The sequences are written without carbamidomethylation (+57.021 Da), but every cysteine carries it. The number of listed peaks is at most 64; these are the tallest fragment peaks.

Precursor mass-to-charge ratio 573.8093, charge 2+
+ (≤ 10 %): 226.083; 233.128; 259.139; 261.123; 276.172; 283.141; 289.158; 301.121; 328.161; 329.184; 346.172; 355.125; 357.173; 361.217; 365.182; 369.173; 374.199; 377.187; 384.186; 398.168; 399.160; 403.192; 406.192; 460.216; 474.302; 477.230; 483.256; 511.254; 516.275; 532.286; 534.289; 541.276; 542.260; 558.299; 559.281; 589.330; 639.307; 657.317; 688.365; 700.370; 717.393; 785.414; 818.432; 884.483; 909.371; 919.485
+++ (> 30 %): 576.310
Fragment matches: {"y3 +VSR": 361.22, "y4 +L": 474.30, "y5 +D": 589.33, "y6 +Q": 717.39, "y7 +T": 818.43, "y8 +T": 919.49, "b3 +QVT": 329.18, "y6-NH3": 700.37}
Likeliest peptide: QVTTQDLVSR, very likely, 90%
Chemical formula: C47H83N15O18 | Monoisotopic mass: 1145.6041 Da | Error: -0.0 ppm | Matched intensity: 13% | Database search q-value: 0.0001 | Neutral mass: 1145.604 Da | Stretches of unproven order: Q1-V2, V8-R10

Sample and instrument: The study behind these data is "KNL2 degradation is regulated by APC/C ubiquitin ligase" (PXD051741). Sample origin: Arabidopsis thaliana. Sample conditions: extract: IgG bead affinity purification, in-gel tryptic digest. Digestion enzyme: trypsin. Instrument | maXis.